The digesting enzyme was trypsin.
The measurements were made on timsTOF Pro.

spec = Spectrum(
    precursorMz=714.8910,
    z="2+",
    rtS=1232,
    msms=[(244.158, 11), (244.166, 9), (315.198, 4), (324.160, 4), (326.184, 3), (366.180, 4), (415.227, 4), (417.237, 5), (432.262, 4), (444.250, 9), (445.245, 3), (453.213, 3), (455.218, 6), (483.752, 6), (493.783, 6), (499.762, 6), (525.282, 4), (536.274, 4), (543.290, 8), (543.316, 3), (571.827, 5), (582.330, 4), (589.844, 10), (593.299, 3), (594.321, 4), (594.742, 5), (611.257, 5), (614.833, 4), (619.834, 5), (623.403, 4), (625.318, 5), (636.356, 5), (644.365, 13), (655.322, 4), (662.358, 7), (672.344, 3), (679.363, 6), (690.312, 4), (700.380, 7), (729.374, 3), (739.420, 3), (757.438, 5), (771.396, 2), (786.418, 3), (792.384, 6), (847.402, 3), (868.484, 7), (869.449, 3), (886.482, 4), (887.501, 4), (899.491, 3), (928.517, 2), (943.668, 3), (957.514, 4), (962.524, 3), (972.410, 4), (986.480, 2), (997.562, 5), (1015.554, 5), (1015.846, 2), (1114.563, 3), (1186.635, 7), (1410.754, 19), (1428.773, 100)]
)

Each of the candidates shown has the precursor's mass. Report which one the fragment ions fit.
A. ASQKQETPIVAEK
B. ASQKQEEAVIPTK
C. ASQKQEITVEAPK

Answer C: ASQKQEITVEAPK. The number of matched b and y ions is 7 for A, 7 for B and 14 for C.

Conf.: 0.99
Annotated peaks: y2+ 244.17 | y3+ 315.20 | b4+ 415.23 | y4+ 444.25 | b5-H2O+ 525.28 | b5+ 543.29 | y5+ 543.32 | y10++ 571.83 | b11++ 593.30 | y6+ 644.37 | b6+ 672.34 | y12++ 679.36 | y7+ 757.44 | y8-H2O+ 868.48 | b8-NH3+ 869.45 | y8+ 886.48 | b10+ 1114.56 | parent+ 1428.77